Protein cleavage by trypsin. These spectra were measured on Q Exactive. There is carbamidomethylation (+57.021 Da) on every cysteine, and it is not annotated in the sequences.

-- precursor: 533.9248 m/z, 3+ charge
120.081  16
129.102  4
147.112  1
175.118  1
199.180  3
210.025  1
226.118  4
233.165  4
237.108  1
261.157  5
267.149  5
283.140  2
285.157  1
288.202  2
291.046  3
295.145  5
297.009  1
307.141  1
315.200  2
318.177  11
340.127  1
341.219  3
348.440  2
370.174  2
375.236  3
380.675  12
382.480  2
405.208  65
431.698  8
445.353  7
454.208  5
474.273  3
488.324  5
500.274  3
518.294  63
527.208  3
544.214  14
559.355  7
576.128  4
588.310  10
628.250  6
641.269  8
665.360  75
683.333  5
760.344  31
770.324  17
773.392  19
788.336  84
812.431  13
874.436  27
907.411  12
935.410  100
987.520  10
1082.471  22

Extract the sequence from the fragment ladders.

Precursor neutral mass is 1598.753 Da (m/z 533.9248, charge state 3+).

Start at 19.018 (water plus a proton) and follow the y series from the C-terminus:
y1 147.112: +128.094 = K
y2 261.157: +114.045 = N
y3 318.177: +57.020 = G
y4 405.208: +87.031 = S
y5 518.294: +113.086 = L/I
y6 665.360: +147.066 = F
y7 812.431: +147.071 = F
Last y ion to whole peptide (MH+): 787.33 = unidentified residues

b ions read from the N-terminal end; the starting point is a proton (1.007):
b(n) 544.214: +543.207 = unidentified residues
b(n) 641.269: +97.055 = P
b(n) 788.336: +147.067 = F
b(n) 935.410: +147.074 = F
b(n) 1082.471: +147.061 = F

Together the steps give {543.207}PFFFLSGNK, with each open stretch written as its mass. Any L could be I.

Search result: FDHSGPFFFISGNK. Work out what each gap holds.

FDHSG weighs 543.208, for the gap of 543.207.
The peptide's calculated mass is 1598.752 Da.

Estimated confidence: almost certain
Fragment annotation: y1 (147.112), y2 (261.157), y3 (318.177), y4 (405.208), y5 (518.294), y6 (665.360), y7 (812.431), b5 (544.214), b6 (641.269), b7 (788.336), b8 (935.410), b9 (1082.471), y1-H2O (129.102), b7-H2O (770.324), a7 (760.344), a8 (907.411), int(FF-CO) (267.149), int(FF) (295.145), int(DHS) (340.127), immonium F (120.081)
Apparently also in the isolation window: LINIGVLTGQNGEIR, charge 3, m/z 532.97; its peaks: y1 (175.118), y2 (288.202), b3 (341.219), y5 (588.310), y7 (773.392), y8 (874.436), y9 (987.520)